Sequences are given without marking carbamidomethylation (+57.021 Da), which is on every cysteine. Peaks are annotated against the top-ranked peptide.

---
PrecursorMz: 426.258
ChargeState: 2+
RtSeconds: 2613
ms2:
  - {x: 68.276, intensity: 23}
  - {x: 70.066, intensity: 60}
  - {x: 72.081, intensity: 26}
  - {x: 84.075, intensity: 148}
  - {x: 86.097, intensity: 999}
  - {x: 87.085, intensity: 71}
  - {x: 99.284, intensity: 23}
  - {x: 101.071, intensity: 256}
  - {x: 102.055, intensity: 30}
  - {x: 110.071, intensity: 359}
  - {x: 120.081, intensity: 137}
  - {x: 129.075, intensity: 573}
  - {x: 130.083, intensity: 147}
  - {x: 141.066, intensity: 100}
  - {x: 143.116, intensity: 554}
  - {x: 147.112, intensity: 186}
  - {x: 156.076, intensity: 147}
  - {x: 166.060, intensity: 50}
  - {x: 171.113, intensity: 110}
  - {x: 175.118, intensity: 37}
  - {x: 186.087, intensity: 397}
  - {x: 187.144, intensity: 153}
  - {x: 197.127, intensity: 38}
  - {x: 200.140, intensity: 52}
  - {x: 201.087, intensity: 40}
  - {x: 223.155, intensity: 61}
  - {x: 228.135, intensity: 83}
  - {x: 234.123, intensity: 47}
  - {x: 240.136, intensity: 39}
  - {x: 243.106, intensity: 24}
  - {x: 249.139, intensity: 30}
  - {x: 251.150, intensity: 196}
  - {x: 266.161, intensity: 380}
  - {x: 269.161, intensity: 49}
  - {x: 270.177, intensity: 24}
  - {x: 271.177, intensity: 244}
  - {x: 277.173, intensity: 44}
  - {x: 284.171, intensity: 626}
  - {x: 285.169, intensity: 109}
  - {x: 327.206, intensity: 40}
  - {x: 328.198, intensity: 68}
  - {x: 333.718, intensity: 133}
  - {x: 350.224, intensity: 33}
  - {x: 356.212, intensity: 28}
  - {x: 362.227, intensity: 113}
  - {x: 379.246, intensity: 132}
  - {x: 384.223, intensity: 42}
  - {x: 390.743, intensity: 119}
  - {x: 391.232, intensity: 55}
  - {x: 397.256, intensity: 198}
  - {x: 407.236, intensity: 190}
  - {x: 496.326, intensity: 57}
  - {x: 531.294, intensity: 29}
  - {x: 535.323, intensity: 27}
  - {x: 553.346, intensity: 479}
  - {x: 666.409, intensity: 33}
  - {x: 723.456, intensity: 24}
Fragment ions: 147.112 -> y1 | 284.171 -> y2 | 397.256 -> y3 | 496.326 -> y4 | 553.346 -> y5 | 277.173 -> y5++ | 333.718 -> y6++ | 723.456 -> y7 | 362.227 -> y7++ | 390.743 -> y8++ | 186.087 -> b3 | 266.161 -> y2-H2O | 379.246 -> y3-H2O | 101.071 -> a2 | 143.116 -> int(GL-CO) | 171.113 -> int(GL) | 223.155 -> int(IH-CO) | 228.135 -> int(GGL) | 251.150 -> int(IH) | 72.081 -> imm. V | 86.097 -> imm. L/I | 110.071 -> imm. H
Interpretation: AGGLGVIHK (prob. 99%)
PTMs: none | Molecular formula: C38H66N12O10 | Monoisotopic mass: 850.5025 Da | Bonds covered: 8 of 8 | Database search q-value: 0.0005 | Protein match: Inosine-5'-monophosphate dehydrogenase (guaB, A0A0H2ZNT2) | Residues: 68-76 | Taxon: Streptococcus pneumoniae | Measured neutral mass: 850.501 Da | Order not shown by the fragments: none

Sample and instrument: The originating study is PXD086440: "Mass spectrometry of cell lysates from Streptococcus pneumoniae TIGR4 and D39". Species listed for the study: Streptococcus pneumoniae TIGR4 and Streptococcus pneumoniae D39. The protease used was trypsin. Mass spectrometer used: Q Exactive HF.